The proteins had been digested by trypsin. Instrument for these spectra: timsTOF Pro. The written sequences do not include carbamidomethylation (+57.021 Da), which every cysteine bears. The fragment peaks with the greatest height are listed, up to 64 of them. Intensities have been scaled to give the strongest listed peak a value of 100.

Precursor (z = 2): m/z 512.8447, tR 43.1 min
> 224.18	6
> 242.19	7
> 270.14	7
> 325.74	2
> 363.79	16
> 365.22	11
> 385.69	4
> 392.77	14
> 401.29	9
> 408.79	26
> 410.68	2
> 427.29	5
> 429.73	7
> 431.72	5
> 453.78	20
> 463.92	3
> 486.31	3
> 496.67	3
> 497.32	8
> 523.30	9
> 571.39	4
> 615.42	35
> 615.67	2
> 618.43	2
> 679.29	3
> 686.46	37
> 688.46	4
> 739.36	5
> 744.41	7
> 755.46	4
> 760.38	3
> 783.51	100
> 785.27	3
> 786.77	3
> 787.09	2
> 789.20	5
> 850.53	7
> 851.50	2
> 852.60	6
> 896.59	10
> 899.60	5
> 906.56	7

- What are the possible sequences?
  {"KLPATILLR": 0.95}

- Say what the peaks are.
  224.18 b(2)-H2O, 242.19 b(2), 270.14 internal PAT, 401.29 y(3), 615.42 y(5), 686.46 y(6), 783.51 y(7), 896.59 y(8)

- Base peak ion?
  mz=783.51; ion=y(7); description=the last 7 residues (PATILLR), charge 1+

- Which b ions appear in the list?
  b2.